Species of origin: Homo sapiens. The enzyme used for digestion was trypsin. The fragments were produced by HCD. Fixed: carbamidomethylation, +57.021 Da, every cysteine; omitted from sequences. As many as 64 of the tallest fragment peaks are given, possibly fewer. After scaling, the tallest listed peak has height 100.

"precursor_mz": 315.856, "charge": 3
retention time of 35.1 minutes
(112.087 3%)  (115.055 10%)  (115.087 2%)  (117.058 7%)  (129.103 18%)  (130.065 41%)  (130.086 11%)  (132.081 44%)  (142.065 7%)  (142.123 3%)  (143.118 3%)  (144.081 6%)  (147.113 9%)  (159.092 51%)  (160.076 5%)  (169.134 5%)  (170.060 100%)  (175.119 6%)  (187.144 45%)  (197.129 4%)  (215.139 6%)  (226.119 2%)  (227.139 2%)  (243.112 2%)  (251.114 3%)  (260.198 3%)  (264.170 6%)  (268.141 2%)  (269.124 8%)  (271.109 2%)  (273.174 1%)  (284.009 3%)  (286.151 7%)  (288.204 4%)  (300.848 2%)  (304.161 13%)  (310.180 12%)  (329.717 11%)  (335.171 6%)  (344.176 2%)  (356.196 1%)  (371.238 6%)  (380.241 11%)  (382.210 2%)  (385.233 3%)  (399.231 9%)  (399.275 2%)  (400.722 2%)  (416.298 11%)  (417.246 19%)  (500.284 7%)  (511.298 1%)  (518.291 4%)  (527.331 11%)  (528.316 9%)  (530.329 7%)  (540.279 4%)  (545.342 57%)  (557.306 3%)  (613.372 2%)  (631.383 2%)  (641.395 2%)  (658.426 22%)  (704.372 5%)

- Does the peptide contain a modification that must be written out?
  No reportable modification.

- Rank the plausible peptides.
  #1 WTLERLK, probability 99%

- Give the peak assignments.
  112.087 -> imm(R-NH3), 129.103 -> y1-H2O, 130.086 -> y1-NH3, 147.113 -> y1, 159.092 -> imm(W), 260.198 -> y2, 264.170 -> y4-H2O²⁺, 273.174 -> y4²⁺, 310.180 -> p-NH3³⁺, 329.717 -> y5²⁺, 335.171 -> b5-NH3²⁺, 371.238 -> y6-H2O²⁺, 380.241 -> y6²⁺, 399.275 -> y3-NH3, 416.298 -> y3, 500.284 -> TLER internal, 527.331 -> y4-H2O, 528.316 -> y4-NH3, 545.342 -> y4, 641.395 -> y5-NH3, 658.426 -> y5

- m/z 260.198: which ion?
  The ion y2 accounts for m/z 260.198: the last 2 residues (LK), charge 1+.

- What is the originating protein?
  Bifunctional arginine demethylase and lysyl-hydroxylase JMJD6 (JMJD6, Q6NYC1), residues 85 to 91.

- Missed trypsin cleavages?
  1; cleavage was missed after R5.